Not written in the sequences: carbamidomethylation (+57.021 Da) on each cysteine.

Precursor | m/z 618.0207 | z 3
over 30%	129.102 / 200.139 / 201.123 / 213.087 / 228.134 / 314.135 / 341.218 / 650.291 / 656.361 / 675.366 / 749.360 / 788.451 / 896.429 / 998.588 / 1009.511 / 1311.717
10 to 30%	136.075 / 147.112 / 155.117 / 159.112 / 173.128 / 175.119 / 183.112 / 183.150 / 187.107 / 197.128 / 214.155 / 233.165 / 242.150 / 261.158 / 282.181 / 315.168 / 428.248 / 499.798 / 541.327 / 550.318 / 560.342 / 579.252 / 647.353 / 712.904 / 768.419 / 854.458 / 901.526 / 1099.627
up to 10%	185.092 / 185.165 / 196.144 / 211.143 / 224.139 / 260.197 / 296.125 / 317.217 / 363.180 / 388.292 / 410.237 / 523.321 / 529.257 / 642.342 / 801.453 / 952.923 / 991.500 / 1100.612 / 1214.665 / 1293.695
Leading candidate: not identified

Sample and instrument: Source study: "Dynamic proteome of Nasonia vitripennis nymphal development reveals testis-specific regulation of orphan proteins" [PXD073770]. The sample was sourced from Nasonia vitripennis. Enzyme used for proteolysis: trypsin. MS/MS acquired on Q Exactive HF.